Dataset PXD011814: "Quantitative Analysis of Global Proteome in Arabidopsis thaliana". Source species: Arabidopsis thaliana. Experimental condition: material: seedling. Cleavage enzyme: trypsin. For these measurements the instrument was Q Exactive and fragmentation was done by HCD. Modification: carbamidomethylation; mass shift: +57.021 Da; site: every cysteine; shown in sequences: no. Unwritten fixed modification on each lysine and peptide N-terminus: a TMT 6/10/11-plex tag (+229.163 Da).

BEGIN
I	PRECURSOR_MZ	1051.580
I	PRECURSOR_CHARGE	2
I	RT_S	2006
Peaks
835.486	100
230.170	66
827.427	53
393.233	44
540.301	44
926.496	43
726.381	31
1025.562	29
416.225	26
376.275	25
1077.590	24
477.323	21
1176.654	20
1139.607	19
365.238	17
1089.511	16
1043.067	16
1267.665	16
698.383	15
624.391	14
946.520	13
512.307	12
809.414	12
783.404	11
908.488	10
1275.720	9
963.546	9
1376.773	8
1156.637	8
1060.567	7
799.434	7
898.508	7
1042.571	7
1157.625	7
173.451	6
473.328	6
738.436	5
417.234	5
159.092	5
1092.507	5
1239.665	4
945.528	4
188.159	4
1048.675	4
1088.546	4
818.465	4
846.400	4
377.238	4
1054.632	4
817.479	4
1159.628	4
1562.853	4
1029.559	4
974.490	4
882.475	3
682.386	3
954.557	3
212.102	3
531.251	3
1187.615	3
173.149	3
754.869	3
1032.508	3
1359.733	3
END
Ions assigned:
| m/z | ion |
|---|---|
| 159.092 | immonium W |
| 212.102 | int PN |
| 230.170 | whole tag |
| 365.238 | a1 |
| 376.275 | y1 |
| 393.233 | b1 |
| 477.323 | y2 |
| 512.307 | a2 |
| 540.301 | b2 |
| 624.391 | y3 |
| 698.383 | a3 |
| 726.381 | b3 |
| 738.436 | y4 |
| 799.434 | a4 |
| 809.414 | b4-H2O |
| 817.479 | y5-H2O |
| 818.465 | y5-NH3 |
| 827.427 | b4 |
| 835.486 | y5 |
| 908.488 | b5-H2O |
| 926.496 | b5 |
| 945.528 | y6-H2O |
| 946.520 | y6-NH3 |
| 963.546 | y6 |
| 1025.562 | b6 |
| 1042.571 | prec-H2O²⁺ |
| 1043.067 | prec-NH3²⁺ |
| 1060.567 | y7-NH3 |
| 1077.590 | y7 |
| 1139.607 | b7 |
| 1159.628 | y8-NH3 |
| 1176.654 | y8 |
| 1239.665 | a8 |
| 1267.665 | b8 |
| 1275.720 | y9 |
| 1359.733 | y10-NH3 |
| 1376.773 | y10 |
| 1562.853 | y11 |
Proposed sequence: YFWTVVNQPNFTK
Probability correct: 0.99
Lower-ranked matches: n/a
Modifications: only the fixed ones; Elemental formula: C96[13C]8H150N20[15N]2O24; Explained intensity: 83%; From protein: Probable elongation factor 1-gamma 1 (At1g09640, O04487); Location: 189-201; Measured neutral mass: 2101.145 Da; Order not fixed by the main ion series: none